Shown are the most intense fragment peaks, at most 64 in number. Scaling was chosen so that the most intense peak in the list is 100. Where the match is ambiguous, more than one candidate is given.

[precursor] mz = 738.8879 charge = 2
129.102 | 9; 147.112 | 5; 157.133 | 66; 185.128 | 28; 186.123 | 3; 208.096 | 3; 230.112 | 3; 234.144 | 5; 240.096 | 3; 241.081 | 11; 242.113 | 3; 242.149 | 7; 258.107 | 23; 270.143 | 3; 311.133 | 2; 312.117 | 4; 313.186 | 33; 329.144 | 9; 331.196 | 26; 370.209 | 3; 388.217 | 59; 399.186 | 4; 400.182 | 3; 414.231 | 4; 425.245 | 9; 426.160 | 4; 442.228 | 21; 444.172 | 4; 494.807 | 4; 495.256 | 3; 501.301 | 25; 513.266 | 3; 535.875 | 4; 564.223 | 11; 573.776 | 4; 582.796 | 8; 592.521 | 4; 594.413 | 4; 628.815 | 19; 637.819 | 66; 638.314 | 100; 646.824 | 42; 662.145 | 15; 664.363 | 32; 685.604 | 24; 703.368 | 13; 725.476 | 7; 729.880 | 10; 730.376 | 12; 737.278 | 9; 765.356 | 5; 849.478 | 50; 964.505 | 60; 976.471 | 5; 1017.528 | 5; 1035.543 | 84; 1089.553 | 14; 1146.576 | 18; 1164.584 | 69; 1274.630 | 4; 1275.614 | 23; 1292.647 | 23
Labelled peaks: 147.11 -> y1 +K, 234.14 -> y2 +S, 331.20 -> y3 +P, 388.22 -> y4 +G, 501.30 -> y5 +L, 664.36 -> y6 +Y, 849.48 -> y8 +GK, 425.25 -> y8^2, 964.51 -> y9 +D, 1035.54 -> y10 +A, 1164.58 -> y11 +E, 582.80 -> y11^2, 1292.65 -> y12 +Q, 646.82 -> y12^2, 703.37 -> y13^2 +I, 185.13 -> b2 +AI, 313.19 -> b3 +Q, 442.23 -> b4 +E, 513.27 -> b5 +A, 976.47 -> b9, 1089.55 -> b10 +L, 1146.58 -> b11 +G, 129.10 -> y1-H2O, 370.21 -> y4-H2O, 1017.53 -> y10-H2O, 1274.63 -> y12-H2O, 1275.61 -> y12-NH3, 637.82 -> y12-H2O^2, 638.31 -> y12-NH3^2, 495.26 -> b5-H2O, 157.13 -> a2, 414.23 -> a4, 729.88 -> precursor-H2O^2, 730.38 -> precursor-NH3^2, 186.12 -> int GK, 230.11 -> int QE-CO, 240.10 -> int QE-H2O, 242.11 -> int GPS, 242.15 -> int IQ, 258.11 -> int QE, 311.13 -> int QEA-H2O, 329.14 -> int QEA, 444.17 -> int QEAD
Best candidate: AIQEADGKYLGPSK, 99%
Mods: none; Calculated mass: 1475.7620 Da; Error: -0.5 ppm; Explained intensity: 88%; Backbone bonds with an ion: 12 of 13; Protein match: Polyadenylate-binding protein (SS50377_17927, V6LEA5); Taxon: Spironucleus salmonicida; Neutral mass: 1475.761 Da; Order not fixed by the main ion series: G7-K8

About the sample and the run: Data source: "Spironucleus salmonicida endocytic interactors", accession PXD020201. organism=Spironucleus salmonicida. The study looks at the endocytic system of Giardia lamblia and related metamonads, including clathrin heavy chain (CHC) and light chain across lineages. For Spironucleus salmonicida, HA-tagged CHC interactors were identified by native (non-cross-linked) co-immunoprecipitation, with co-IPs from non-transgenic wild-type parasites as controls. Sample details: extract: native anti-HA co-immunoprecipitation eluate. Cleaved with trypsin. Acquisition instrument: Orbitrap Fusion Lumos.